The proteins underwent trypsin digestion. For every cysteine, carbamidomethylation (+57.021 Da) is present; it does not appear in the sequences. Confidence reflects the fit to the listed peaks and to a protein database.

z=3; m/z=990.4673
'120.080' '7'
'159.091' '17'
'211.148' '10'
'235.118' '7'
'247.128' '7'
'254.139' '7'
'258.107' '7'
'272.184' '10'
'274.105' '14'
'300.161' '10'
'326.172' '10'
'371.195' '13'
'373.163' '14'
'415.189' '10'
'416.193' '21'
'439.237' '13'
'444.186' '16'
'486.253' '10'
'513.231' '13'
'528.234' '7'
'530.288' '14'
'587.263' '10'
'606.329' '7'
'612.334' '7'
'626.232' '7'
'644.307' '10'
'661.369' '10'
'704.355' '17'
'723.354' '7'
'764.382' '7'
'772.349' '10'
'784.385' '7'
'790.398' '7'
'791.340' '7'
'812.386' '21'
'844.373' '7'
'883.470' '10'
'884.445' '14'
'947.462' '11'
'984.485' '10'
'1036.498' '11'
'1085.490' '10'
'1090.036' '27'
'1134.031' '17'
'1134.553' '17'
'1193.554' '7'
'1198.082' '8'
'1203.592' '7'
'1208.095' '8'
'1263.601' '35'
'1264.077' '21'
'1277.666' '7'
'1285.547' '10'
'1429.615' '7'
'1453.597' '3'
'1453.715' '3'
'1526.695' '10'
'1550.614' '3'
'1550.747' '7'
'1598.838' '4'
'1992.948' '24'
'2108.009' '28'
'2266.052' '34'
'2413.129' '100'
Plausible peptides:
1. AADWLFSADVNRPPGSTVYTCMLNQR, confident
Modifications: only the fixed ones
Error: -5.4 ppm
Bond coverage: 14 of 25
Observed mass: 2968.380 Da
Order not shown by the fragments: A1-D3, N11-R12, G15-V18, Y19-C21, L23-R26
Matched peaks:
'120.080' '7' <Imm-F>
'159.091' '17' <Imm-W>
'211.148' '10' <n/a>
'235.118' '7' <n/a>
'247.128' '7' <n/a>
'254.139' '7' <n/a>
'258.107' '7' <b3>
'272.184' '10' <n/a>
'274.105' '14' <internal SAD>
'300.161' '10' <n/a>
'326.172' '10' <n/a>
'371.195' '13' <n/a>
'373.163' '14' <n/a>
'415.189' '10' <internal DWL>
'416.193' '21' <a4>
'439.237' '13' <n/a>
'444.186' '16' <b4>
'486.253' '10' <n/a>
'513.231' '13' <n/a>
'528.234' '7' <n/a>
'530.288' '14' <y4>
'587.263' '10' <n/a>
'606.329' '7' <n/a>
'612.334' '7' <n/a>
'626.232' '7' <n/a>
'644.307' '10' <y5-NH3>
'661.369' '10' <y5>
'704.355' '17' <b6>
'723.354' '7' <n/a>
'764.382' '7' <n/a>
'772.349' '10' <n/a>
'784.385' '7' <n/a>
'790.398' '7' <b15-H2O++>
'791.340' '7' <n/a>
'812.386' '21' <y14++>
'844.373' '7' <b8-H2O>
'883.470' '10' <n/a>
'884.445' '14' <b17-H2O++>
'947.462' '11' <y16++>
'984.485' '10' <prec-H2O+++>
'1036.498' '11' <n/a>
'1085.490' '10' <y8>
'1090.036' '27' <y19++>
'1134.031' '17' <n/a>
'1134.553' '17' <n/a>
'1193.554' '7' <n/a>
'1198.082' '8' <y21-H2O++>
'1203.592' '7' <n/a>
'1208.095' '8' <n/a>
'1263.601' '35' <y22++>
'1264.077' '21' <n/a>
'1277.666' '7' <n/a>
'1285.547' '10' <n/a>
'1429.615' '7' <y12>
'1453.597' '3' <n/a>
'1453.715' '3' <n/a>
'1526.695' '10' <y13>
'1550.614' '3' <n/a>
'1550.747' '7' <n/a>
'1598.838' '4' <n/a>
'1992.948' '24' <y17>
'2108.009' '28' <y18>
'2266.052' '34' <y20>
'2413.129' '100' <y21>